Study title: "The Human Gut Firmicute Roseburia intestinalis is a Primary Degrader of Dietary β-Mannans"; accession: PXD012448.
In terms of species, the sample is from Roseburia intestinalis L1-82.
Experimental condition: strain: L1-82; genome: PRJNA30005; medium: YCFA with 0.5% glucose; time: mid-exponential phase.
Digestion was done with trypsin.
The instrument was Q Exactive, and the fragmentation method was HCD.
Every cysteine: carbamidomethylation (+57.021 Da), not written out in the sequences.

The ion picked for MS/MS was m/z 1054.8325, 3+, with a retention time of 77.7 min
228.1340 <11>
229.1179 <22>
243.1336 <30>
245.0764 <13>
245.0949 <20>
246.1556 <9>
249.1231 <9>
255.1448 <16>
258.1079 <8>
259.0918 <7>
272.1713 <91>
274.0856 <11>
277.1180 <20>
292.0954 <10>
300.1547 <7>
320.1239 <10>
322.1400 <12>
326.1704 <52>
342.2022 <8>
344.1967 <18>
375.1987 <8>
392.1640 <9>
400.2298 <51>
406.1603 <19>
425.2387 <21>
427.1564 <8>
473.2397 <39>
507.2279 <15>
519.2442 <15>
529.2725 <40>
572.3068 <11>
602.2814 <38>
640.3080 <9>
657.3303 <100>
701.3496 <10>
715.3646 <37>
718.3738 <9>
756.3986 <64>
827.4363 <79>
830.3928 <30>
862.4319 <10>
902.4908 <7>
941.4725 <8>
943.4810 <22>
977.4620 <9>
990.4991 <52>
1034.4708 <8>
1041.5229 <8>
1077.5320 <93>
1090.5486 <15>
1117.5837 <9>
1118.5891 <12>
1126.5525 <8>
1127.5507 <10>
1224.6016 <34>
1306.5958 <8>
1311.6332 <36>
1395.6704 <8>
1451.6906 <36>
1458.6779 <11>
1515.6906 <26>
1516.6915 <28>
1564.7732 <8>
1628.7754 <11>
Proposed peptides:
#1 DLPVFEELFGDGSQLGM[Oxidation]SFSYAVQEQPR (prob. 99%)
Molecular formula: C141H208N34O47S; Theoretical neutral mass: 3161.4652 Da; Error: +3.3 ppm; Intensity explained: 86%; Bond coverage: 21 of 27; Source protein: Glucose-1-phosphate thymidylyltransferase (rfbA, C7G9J9); Position in protein: 57-84; Residues the ladder does not order: D1-L2, G10-Q14, P27-R28
Peak annotations: y2 (272.1713) | y3 (400.2298) | y4 (529.2725) | y5 (657.3303) | y6 (756.3986) | y7 (827.4363) | y8 (990.4991) | y9 (1077.5320) | y10 (1224.6016) | y11 (1311.6332) | y12 (1458.6779) | y13 (1515.6906) | y14 (1628.7754) | b2 (229.1179) | b3 (326.1704) | b4 (425.2387) | b5 (572.3068) | b6 (701.3496) | b7 (830.3928) | b8 (943.4810) | b9 (1090.5486) | y2-NH3 (255.1448) | y5-NH3 (640.3080) | y13-CH4SO (1451.6906) | y14-CH4SO (1564.7732) | b14-H2O (1516.6915) | int. VQ (228.1340) | int. EL (243.1336) | int. FE-CO (249.1231) | int. QE (258.1079) | int. EE (259.0918) | int. GM[Oxidation]S-H2O (274.0856) | int. FE (277.1180) | int. GM[Oxidation]S (292.0954) | int. FGD (320.1239) | int. SFS (322.1400) | int. PVF (344.1967) | int. FEE (406.1603) | int. PVFE (473.2397) | int. FEEL (519.2442) | int. PVFEE (602.2814) | int. PVFEEL (715.3646)